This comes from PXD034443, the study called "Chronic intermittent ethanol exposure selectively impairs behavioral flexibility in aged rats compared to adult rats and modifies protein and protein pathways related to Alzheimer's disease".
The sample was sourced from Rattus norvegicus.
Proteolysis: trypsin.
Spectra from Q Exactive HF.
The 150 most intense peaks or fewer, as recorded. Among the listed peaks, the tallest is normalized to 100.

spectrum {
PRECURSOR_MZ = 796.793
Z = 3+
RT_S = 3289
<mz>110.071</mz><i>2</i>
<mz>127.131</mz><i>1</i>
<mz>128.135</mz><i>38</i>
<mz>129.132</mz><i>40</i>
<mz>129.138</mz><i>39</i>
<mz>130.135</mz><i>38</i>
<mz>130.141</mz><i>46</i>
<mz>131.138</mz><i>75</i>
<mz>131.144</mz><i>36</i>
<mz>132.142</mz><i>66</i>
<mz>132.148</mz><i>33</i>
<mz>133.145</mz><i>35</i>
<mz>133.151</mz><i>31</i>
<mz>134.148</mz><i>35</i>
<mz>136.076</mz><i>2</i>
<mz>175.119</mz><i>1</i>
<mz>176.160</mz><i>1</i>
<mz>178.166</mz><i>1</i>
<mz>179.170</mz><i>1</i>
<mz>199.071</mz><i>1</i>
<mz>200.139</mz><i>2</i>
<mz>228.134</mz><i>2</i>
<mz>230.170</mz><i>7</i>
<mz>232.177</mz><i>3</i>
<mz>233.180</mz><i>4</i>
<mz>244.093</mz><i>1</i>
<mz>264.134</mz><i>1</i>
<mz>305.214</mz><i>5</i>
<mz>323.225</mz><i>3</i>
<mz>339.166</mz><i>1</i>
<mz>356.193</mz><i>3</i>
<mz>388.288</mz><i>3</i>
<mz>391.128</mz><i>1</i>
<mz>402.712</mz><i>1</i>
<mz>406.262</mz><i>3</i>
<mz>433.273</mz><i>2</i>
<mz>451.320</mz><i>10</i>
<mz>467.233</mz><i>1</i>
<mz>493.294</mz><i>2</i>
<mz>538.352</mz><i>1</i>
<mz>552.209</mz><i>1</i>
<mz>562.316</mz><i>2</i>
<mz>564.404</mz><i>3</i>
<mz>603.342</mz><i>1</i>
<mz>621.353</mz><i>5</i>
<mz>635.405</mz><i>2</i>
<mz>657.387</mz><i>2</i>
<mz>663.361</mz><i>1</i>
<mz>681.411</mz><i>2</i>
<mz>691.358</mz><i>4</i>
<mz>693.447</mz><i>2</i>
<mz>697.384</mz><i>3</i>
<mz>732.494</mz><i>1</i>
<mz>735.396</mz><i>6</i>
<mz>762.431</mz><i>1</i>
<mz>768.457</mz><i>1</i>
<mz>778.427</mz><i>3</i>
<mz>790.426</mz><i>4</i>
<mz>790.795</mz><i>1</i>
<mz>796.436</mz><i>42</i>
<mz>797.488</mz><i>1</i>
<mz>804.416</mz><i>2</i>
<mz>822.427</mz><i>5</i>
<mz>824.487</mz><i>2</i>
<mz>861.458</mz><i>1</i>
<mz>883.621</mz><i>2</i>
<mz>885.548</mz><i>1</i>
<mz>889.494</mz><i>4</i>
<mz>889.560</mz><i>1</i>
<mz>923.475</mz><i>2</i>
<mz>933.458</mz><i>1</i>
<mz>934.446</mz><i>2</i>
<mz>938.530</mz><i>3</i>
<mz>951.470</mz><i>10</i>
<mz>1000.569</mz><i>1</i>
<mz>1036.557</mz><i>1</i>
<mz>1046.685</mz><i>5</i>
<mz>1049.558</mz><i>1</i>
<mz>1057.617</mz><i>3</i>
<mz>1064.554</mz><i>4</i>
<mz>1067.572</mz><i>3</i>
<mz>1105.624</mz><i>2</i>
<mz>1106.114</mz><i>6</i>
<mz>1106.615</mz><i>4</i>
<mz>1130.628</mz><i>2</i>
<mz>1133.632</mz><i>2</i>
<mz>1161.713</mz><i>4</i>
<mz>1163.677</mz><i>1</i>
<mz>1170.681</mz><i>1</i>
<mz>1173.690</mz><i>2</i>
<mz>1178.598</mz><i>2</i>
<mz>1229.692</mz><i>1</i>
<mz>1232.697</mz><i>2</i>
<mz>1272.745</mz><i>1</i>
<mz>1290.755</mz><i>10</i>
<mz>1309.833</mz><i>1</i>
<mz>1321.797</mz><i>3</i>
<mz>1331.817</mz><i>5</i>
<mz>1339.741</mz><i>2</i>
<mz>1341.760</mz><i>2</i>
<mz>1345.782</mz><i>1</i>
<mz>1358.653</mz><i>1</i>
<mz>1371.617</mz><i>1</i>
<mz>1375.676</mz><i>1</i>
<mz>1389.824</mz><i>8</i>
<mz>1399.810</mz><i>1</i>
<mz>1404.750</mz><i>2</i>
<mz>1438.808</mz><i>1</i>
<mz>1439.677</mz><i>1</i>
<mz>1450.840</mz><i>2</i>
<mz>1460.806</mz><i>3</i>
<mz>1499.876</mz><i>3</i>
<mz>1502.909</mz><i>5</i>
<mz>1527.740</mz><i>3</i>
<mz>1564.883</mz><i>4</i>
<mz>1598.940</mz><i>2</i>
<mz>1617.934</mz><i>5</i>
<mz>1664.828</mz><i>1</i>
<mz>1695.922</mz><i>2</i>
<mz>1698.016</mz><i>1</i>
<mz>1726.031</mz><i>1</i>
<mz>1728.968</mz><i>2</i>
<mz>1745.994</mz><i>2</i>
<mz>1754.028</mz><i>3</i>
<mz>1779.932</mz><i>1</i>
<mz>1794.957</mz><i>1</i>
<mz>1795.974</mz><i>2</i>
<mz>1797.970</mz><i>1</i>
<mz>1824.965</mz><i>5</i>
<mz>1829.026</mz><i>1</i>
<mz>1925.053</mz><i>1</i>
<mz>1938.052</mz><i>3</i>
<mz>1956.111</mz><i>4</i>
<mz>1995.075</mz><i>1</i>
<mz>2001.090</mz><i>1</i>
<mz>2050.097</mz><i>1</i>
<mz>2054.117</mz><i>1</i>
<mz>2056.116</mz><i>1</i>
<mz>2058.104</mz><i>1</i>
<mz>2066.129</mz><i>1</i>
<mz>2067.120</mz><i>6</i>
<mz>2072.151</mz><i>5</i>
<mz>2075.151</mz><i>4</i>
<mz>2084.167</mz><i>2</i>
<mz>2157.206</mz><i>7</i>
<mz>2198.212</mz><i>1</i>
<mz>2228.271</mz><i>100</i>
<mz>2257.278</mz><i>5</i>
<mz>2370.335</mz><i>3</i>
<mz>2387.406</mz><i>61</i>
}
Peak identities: 131.14 is reporter, 132.14 is reporter, 130.14 is reporter, 129.13 is reporter, 129.14 is reporter, 128.14 is reporter, 130.14 is reporter, 131.14 is reporter, 134.15 is reporter, 133.15 is reporter, 132.15 is reporter, 133.15 is reporter, 451.32 is y1, 305.21 is whole tag, 1824.97 is b10, 889.49 is b5, 1564.88 is b8, 691.36 is b3, 790.43 is b4, 1956.11 is y11, 564.40 is y2, 1067.57 is y6, 938.53 is y5, 1938.05 is b11, 1499.88 is y7, 1321.80 is b6, 1450.84 is b7, 433.27 is b1, 824.49 is y4, 693.45 is y3, 1598.94 is y8, 1695.92 is b9, 562.32 is b2, 790.80 is prec-H2O^3, 1698.02 is y9, 762.43 is a4, 1049.56 is y6-H2O, 663.36 is a3, 127.13 is reporter
Best candidate: (tmtpro)-QEEVVK(tmtpro)ENMELK(tmtpro)
Certainty: almost certain
Chemical formula: C86[13C]21H181N19[15N]6O32S
Intensity explained: 56%
Cleavages seen: 11 of 11
Protein match: Coiled-coil domain containing 85A (Ccdc85a, A0ABK0LS67)
Taxon: Rattus norvegicus
Precursor neutral mass: 2387.357 Da
Order not fixed by the main ion series: none